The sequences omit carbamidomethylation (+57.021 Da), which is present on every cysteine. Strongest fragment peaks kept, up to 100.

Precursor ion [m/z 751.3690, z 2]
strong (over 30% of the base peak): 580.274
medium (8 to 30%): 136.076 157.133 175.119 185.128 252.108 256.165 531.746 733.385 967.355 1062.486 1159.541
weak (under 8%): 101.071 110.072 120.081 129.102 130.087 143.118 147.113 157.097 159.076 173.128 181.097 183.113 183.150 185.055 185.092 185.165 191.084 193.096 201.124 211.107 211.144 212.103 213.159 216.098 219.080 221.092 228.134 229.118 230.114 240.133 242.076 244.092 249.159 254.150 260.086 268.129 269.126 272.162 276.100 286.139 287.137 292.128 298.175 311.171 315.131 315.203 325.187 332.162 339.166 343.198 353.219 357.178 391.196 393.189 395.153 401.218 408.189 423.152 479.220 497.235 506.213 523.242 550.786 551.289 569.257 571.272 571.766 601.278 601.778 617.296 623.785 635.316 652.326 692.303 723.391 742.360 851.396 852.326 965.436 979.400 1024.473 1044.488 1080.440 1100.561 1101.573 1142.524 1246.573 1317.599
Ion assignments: y1 = 175.12, y3 = 393.19, y5 = 635.32, y7 = 851.40, y8 = 965.44, y9 = 1062.49, y9++ = 531.75, y10 = 1159.54, y10++ = 580.27, y11 = 1246.57, y11++ = 623.79, y12 = 1317.60, b2 = 185.13, b3 = 256.17, b4 = 343.20, y9-H2O = 1044.49, y10-NH3 = 1142.52, y10-H2O++ = 571.27, y10-NH3++ = 571.77, b4-H2O = 325.19, a2 = 157.13, a4 = 315.20, precursor-H2O++ = 742.36, int. SP-CO = 157.10, int. AS = 159.08, int. SP = 185.09, int. MS-CO = 191.08, int. PN = 212.10, int. NT = 216.10, int. MS = 219.08, int. AAS = 230.11, int. LMS = 332.16
Peptide: IAASPPNTDELMSR
ID confidence: 99%
Mods: none | Explained intensity: 51% | Measured neutral mass: 1500.723 Da | Peptide ends: one end was not made by the enzyme | Order taken from the database: I1-A2, T8-D9, E10-L11, M12-S13

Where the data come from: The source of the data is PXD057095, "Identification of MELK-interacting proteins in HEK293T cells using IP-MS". The sample material stems from Homo sapiens. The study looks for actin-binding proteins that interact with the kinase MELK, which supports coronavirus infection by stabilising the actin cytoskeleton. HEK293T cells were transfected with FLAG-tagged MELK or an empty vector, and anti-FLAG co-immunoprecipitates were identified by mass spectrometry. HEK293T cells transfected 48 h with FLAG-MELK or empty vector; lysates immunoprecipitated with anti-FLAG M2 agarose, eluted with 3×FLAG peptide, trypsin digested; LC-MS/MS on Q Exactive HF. The sample: strain: HEK293T; material: cell lysate; extract: anti-FLAG immunoprecipitate, 3×FLAG peptide eluate; time: 48 h after transfection. Protein cleavage by trypsin. Note that the data were acquired on Q Exactive HF with HCD fragmentation.